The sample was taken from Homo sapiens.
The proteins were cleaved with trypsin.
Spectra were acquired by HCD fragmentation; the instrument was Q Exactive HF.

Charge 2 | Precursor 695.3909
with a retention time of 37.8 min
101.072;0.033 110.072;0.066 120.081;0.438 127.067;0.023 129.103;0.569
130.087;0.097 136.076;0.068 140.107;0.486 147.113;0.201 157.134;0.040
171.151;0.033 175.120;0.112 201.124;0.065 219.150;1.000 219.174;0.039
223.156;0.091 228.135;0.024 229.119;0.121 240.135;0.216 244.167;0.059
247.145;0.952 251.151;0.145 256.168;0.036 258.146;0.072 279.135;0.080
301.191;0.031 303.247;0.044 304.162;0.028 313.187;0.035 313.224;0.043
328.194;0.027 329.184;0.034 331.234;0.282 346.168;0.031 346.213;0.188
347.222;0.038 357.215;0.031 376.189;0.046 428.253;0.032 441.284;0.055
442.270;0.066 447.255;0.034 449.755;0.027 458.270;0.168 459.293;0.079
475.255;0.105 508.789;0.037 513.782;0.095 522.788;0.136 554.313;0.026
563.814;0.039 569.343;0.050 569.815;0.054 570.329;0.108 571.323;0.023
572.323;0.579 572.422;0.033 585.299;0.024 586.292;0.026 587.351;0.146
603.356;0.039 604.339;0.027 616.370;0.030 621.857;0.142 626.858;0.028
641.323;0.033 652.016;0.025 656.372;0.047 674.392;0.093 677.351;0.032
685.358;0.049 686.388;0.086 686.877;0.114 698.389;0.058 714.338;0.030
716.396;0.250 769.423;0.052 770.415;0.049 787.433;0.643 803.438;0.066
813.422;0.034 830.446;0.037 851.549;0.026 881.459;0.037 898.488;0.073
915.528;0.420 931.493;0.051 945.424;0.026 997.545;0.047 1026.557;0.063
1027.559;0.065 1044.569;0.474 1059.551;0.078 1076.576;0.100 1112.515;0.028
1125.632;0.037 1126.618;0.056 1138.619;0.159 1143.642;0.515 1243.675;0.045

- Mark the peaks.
  147.113 = y1 +K | 331.234 = y2 +K(prop) | 459.293 = y3 +Q | 587.351 = y4 +Q | 716.396 = y5 +E | 787.433 = y6 +A | 915.528 = y7 +K | 458.270 = y7++ | 1044.569 = y8 +E | 522.788 = y8++ | 1143.642 = y9 +V | 572.323 = y9++ | 621.857 = y10++ +V | 247.145 = b2 +FV | 346.213 = b3 +V | 475.255 = b4 +E | 603.356 = b5 +K | 674.392 = b6 +A | 803.438 = b7 +E | 931.493 = b8 +Q | 1059.551 = b9 +Q | 1243.675 = b10 +K(prop) | 129.103 = y1-H2O | 130.087 = y1-NH3 | 313.224 = y2-H2O | 441.284 = y3-H2O | 442.270 = y3-NH3 | 569.343 = y4-H2O | 570.329 = y4-NH3 | 698.389 = y5-H2O | 769.423 = y6-H2O | 770.415 = y6-NH3 | 449.755 = y7-NH3++ | 1026.557 = y8-H2O | 513.782 = y8-H2O++ | 1125.632 = y9-H2O | 1126.618 = y9-NH3 | 563.814 = y9-NH3++ | 656.372 = b6-H2O | 329.184 = b6-NH3++ | 219.150 = a2 | 686.388 = parent-H2O++ | 686.877 = parent-NH3++ | 201.124 = internal VE-CO | 229.119 = internal VE | 240.135 = internal EK-H2O | 258.146 = internal EK | 313.187 = internal QK(prop) | 357.215 = internal VEK | 428.253 = internal VEKA | 101.072 = Q immonium | 120.081 = F immonium | 1027.559 = y8-H2O 13C

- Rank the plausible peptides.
  1. FVVEKAEQQK(prop)K 0.90

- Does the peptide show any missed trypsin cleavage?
  Yes; the enzyme missed 1, after K5.

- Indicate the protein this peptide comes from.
  Prohibitin 1 (PHB1, P35232), residues 198 to 208.

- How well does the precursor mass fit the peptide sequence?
  The theoretical m/z is 695.3905, which gives an error of +0.6 ppm.